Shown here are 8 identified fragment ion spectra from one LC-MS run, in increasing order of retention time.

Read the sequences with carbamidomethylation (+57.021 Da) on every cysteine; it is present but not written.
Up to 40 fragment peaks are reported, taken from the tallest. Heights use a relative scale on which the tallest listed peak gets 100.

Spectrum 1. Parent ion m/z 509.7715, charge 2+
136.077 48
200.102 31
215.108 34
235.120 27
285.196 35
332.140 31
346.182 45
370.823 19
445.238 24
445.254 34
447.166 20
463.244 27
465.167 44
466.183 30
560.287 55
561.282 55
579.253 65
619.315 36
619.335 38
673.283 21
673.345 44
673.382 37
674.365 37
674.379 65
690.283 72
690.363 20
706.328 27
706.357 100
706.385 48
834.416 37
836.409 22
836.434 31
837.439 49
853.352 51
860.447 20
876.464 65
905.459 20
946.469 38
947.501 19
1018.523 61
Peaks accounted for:
706.357	y7
876.464	y9 +GL
947.501	y10 +A
200.102	b3 +AAG
Matches:
1. AAGLSGVCGVK (very high)
PTMs: only the fixed ones | Explained intensity: 14% | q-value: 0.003 | Stretches of unproven order: S5-K11

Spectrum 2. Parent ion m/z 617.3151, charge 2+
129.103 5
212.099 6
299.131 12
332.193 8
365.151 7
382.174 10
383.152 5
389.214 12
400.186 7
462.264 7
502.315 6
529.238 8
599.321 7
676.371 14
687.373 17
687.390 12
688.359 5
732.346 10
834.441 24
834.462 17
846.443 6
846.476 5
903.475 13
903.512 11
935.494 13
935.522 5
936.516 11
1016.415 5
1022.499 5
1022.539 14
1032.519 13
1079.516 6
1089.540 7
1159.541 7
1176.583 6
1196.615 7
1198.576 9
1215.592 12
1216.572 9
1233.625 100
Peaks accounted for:
462.264	y4
676.371	y6 +DV
846.476	y8 +GL
903.475	y9 +G
1032.519	y10 +E
Matches:
1. SNEGGLDVSSIR (high)
PTMs: none | Explained intensity: 11% | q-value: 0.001 | Stretches of unproven order: S1-N2, G5-L6, D7-V8, S9-R12

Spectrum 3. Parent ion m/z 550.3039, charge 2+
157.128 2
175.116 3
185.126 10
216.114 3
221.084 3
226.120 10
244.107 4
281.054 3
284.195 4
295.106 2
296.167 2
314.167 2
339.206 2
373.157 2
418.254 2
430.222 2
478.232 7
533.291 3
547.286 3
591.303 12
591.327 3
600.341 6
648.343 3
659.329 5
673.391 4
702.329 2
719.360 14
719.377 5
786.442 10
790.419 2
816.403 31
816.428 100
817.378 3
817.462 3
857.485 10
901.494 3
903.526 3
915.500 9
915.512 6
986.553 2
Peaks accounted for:
175.116	y1 +R
478.232	y4 +TSD
591.303	y5 +L
719.360	y6 +Q
816.428	y7 +P
915.500	y8 +V
185.126	b2 +LA
284.195	b3 +V
702.329	y6-NH3
430.222	QLTS internal
Matches:
1. LAVPQLTSDR (high)
PTMs: none | Explained intensity: 53% | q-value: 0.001 | Stretches of unproven order: L1-A2, T7-D9

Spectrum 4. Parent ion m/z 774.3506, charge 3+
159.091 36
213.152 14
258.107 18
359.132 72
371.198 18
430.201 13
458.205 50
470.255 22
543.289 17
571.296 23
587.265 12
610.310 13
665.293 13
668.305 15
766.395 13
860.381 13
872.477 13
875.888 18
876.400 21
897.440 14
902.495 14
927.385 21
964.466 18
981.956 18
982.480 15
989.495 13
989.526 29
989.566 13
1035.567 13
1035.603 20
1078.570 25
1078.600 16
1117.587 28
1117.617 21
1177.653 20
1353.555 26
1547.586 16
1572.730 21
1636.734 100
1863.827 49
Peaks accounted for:
587.265	y4
860.381	y6 +WS
1353.555	y10
1636.734	y13 +PSV
875.888	y14(2+) +N
1863.827	y15 +L
981.956	y16(2+) +V
359.132	b3 +DGW
458.205	b4 +V
571.296	b5 +L
668.305	b6-NH3
543.289	a5
159.091	immonium W
Matches:
1. DGWVLNPSVDYNTWSQHM(ox)R (high)
PTMs: oxidation on M18 | Explained intensity: 48% | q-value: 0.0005 | Stretches of unproven order: D1-W3, P7-V9, D10-T13, W14-S15, Q16-R19

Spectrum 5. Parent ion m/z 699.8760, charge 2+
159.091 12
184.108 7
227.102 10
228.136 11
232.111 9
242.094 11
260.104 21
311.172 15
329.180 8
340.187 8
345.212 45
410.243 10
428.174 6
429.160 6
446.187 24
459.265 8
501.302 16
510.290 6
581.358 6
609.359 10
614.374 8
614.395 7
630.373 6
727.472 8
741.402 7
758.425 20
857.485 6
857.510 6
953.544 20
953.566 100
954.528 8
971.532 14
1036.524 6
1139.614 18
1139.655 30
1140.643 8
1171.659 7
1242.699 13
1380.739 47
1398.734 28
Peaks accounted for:
345.212	y3 +PTK
501.302	y5 +GV
614.395	y6 +I
727.472	y7 +L
953.566	y9 +PE
1139.655	y10 +W
260.104	b2 +QM
446.187	b3 +W
242.094	b2-H2O
428.174	b3-H2O
429.160	b3-NH3
1036.524	b9-H2O
232.111	a2
227.102	PE internal
340.187	PEL internal
510.290	PELIG internal
609.359	PELIGV internal
159.091	immonium W
Matches:
1. QMWPELIGVPTK (very high)
PTMs: none | Explained intensity: 54% | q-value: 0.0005 | Stretches of unproven order: Q1-M2, P4-E5, G8-V9, P10-K12

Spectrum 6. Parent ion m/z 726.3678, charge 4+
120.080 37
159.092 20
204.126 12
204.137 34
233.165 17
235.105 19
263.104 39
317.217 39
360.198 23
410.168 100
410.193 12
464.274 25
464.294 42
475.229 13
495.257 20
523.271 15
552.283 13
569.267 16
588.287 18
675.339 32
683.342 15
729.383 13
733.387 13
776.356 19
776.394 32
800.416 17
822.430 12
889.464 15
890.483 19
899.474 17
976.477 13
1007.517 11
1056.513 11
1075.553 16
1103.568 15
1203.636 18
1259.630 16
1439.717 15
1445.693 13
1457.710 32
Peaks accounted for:
360.198	y3 +NAR
475.229	y4 +D
675.339	y6 +SI
776.394	y7 +T
889.464	y8 +L
1457.710	y15
729.383	y15(2+)
800.416	b9
899.474	b10 +V
1259.630	b14
1445.693	b15 +W
1439.717	y15-H2O
683.342	b8-H2O
159.092	immonium W
Matches:
1. AGGSSLDIVVSESGWPSAGAGQLTSIDNAR (high)
PTMs: none | Explained intensity: 31% | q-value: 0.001 | Stretches of unproven order: A1-V9, S11-G14, P16-Q22, S25-I26, N28-R30

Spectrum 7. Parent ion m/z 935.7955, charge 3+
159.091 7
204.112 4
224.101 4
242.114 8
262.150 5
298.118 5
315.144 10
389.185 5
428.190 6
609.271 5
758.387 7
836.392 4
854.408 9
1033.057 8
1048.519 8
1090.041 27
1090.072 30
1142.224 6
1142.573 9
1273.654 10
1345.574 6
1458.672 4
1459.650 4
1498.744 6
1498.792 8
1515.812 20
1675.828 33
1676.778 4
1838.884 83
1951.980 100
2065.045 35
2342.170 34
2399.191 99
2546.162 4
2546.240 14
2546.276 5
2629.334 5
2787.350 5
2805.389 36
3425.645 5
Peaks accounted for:
1048.519	y8
1515.812	y12
758.387	y12(2+)
1675.828	y13 +C
1838.884	y14 +Y
1951.980	y15 +L
2065.045	y16 +L
1090.041	y17(2+) +N
2342.170	y18 +Y
2399.191	y19 +G
2546.240	y20 +F
854.408	b8
1498.744	y12-NH3
2629.334	y21-H2O
242.114	b3-H2O
389.185	b4-H2O
609.271	b6-H2O
836.392	b8-H2O
2805.389	precursor
Matches:
1. ASTFGYNLLYCPITRPVLCPFCR (high)
PTMs: only the fixed ones | Explained intensity: 78% | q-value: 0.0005 | Stretches of unproven order: A1-T3, P12-R15, P16-R23

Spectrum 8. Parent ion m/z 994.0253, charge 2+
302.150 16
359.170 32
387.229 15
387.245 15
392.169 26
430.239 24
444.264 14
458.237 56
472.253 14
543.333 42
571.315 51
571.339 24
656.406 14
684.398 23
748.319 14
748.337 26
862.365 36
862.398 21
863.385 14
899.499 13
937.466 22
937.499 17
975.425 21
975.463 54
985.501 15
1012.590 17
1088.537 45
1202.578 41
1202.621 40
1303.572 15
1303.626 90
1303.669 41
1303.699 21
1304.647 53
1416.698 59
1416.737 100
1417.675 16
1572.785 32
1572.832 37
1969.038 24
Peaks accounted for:
392.169	y3 +CGR
748.337	y7
862.398	y8 +N
975.463	y9 +I
1088.537	y10 +I
1202.578	y11 +N
1303.626	y12 +T
1416.737	y13 +I
1572.832	y15 +GV
937.499	y18(2+) +PGF
472.253	b5
571.315	b6 +V
684.398	b7 +I
899.499	b9 +TN
1012.590	b10 +I
656.406	a7
985.501	precursor-NH3(2+)
302.150	PGF internal
359.170	PGFG internal
458.237	PGFGV internal
Matches:
1. LPGFGVITNIINGGLECGR (very high)
PTMs: only the fixed ones | Explained intensity: 57% | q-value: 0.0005 | Stretches of unproven order: P2-F4, G13-E16, C17-R19

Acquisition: Digestion was done with trypsin. Spectra from TripleTOF 5600.